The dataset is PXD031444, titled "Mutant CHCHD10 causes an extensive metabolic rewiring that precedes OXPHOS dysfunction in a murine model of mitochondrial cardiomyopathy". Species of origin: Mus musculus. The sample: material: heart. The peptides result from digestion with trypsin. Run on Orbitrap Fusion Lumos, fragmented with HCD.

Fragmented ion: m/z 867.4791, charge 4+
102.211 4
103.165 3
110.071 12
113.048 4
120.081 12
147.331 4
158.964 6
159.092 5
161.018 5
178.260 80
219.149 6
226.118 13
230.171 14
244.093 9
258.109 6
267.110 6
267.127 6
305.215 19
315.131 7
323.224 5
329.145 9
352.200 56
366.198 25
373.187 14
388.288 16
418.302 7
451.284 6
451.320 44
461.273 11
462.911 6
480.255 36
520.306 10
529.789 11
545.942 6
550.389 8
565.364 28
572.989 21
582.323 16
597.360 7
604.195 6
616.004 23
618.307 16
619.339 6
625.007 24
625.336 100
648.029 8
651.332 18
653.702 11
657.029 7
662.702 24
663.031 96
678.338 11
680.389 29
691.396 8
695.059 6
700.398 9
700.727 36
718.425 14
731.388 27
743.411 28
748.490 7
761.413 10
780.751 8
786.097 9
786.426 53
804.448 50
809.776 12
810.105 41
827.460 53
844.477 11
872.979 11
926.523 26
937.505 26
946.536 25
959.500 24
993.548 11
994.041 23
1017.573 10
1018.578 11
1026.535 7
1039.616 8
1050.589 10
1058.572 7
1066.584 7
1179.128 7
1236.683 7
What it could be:
1. [+304.2071]-NNIDK[+304.2071]LEGDHQ[+0.9840]LIQEALVFDNK[+304.2071] (0.98)
PTMs: a TMTpro tag on the N-terminus, a TMTpro tag on K5, deamidation on Q11 and a TMTpro tag on K22
Chemical formula: C135[13C]21H251N33[15N]6O48
Calculated monoisotopic mass: 3465.8925 Da
Error: -1.5 ppm
Intensity explained: 51%
Protein: Alpha-actinin-2 (Actn2, Q9JI91)
Protein positions: 690-711
Taxon: Mus musculus
Residues whose order the peaks leave open: N1-D4, L6-E7, G8-D9
Fragment ions:
immonium H 110.071
immonium F 120.081
int. QE 258.109
int. HQ[+0.9840] 267.110
whole tag 305.215
int. QEA 329.145
y1 451.320
y6^2+ 520.306
y2 565.364
b10^3+ 582.323
b5^2+ 597.360
b11^3+ 625.336
b12^3+ 663.031
y3 680.389
b13^3+ 700.727
b7^2+ 718.425
b14^3+ 743.411
b4 761.413
b15^3+ 786.426
b9^2+ 804.448
b16^3+ 810.105
y4 827.460
b10^2+ 872.979
y5 926.523
b11^2+ 937.505
b12^2+ 994.041
y6 1039.616
b13^2+ 1050.589
b15^2+ 1179.128